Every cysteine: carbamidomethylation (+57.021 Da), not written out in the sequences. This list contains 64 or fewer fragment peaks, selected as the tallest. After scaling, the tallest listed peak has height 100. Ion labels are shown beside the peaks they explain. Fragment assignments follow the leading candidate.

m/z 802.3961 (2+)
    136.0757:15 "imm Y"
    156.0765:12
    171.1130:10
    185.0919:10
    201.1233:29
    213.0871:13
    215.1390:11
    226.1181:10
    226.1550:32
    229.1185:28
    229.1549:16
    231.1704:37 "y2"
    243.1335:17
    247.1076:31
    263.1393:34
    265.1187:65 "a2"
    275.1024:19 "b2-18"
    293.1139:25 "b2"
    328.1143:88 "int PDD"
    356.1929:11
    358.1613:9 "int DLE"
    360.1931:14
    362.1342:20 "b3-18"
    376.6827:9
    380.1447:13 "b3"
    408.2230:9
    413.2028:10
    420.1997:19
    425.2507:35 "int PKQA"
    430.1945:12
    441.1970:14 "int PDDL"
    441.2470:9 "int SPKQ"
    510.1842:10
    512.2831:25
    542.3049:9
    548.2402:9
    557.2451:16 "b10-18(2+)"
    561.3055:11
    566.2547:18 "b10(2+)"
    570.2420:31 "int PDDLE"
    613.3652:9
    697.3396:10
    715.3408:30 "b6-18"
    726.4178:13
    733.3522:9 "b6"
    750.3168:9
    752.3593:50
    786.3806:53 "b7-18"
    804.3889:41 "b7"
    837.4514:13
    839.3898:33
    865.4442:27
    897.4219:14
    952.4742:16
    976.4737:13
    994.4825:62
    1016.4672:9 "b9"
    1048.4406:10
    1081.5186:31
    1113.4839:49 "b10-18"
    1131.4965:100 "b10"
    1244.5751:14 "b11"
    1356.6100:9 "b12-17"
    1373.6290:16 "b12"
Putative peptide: EYSPKQAPDDLEVL [99%]
Formula: C71H110N16O26; Error: -0.0 ppm; Intensity explained: 51%; Cleavages seen: 8 of 13; From protein: Calponin-homology (CH) domain-containing protein (fln-1, U4PBJ9); Position in protein: 515-528; Protein's organism: Caenorhabditis elegans; Precursor neutral mass: 1602.778 Da; Residues whose order the peaks leave open: E1-Y2, P4-Q6, P8-D9, V13-L14

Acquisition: Sample species: Caenorhabditis elegans. The protein sample was treated with chymotrypsin for digestion.